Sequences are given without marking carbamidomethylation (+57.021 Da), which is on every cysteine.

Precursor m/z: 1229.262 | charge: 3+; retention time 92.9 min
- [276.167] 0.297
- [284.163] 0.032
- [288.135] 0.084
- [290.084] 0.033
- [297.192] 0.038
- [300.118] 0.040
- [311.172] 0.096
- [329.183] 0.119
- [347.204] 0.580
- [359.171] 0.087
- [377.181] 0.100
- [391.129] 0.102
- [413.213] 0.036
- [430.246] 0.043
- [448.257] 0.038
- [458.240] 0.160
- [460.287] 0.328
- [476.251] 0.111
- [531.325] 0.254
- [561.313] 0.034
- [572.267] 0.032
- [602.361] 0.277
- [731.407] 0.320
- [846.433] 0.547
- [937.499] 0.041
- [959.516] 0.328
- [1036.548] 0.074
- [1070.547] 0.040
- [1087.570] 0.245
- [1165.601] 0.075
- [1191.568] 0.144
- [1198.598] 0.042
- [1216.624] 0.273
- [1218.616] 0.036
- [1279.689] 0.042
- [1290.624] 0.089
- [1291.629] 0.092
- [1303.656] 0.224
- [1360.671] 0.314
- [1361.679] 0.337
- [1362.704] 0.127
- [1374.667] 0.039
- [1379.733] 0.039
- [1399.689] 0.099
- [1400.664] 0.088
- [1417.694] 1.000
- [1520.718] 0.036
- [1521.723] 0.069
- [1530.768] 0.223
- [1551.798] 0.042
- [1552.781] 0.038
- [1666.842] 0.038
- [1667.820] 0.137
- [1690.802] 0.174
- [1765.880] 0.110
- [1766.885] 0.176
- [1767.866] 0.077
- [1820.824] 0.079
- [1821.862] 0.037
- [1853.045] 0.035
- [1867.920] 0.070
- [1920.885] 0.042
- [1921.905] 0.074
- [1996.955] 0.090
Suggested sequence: AVGTFPGGIHVELTGDDVTECLGGSEQIDEAALATR - secure, 99%
Chemical formula: C156H249N43O58S | Share of listed intensity explained: 81% | Bonds covered: 23 of 35 | Source protein: 3-deoxy-7-phosphoheptulonate synthase class II (NMQ05_07105, A0ACD4B9R7) | Residues: 383-418 | Measured neutral mass: 3684.764 Da
Fragment assignments: 276.167 is y2+ | 311.172 is b4-H2O+ | 329.183 is b4+ | 347.204 is y3+ | 359.171 is FPGG internal | 391.129 is TEC internal | 448.257 is a5+ | 458.240 is b5-H2O+ | 460.287 is y4+ | 476.251 is b5+ | 531.325 is y5+ | 561.313 is PGGIHV internal | 602.361 is y6+ | 731.407 is y7+ | 846.433 is y8+ | 937.499 is b10+ | 959.516 is y9+ | 1036.548 is b11+ | 1070.547 is y10-NH3+ | 1087.570 is y10+ | 1165.601 is b12+ | 1198.598 is y11-H2O+ | 1216.624 is y11+ | 1303.656 is y12+ | 1360.671 is y13+ | 1361.679 is y13+ isotope | 1379.733 is b14+ | 1399.689 is y14-H2O+ | 1400.664 is y14-NH3+ | 1417.694 is y14+ | 1530.768 is y15+ | 1551.798 is b16+ | 1690.802 is y16+ | 1765.880 is b18+ | 1766.885 is b18+ isotope | 1920.885 is y18+ | 1921.905 is y18+ isotope

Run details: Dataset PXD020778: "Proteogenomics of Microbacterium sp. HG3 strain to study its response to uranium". The material is from Microbacterium sp. Recorded for this sample: strain: HG3. Enzymatic digestion was performed using trypsin. The mass spectrometer used for acquisition was Q Exactive HF.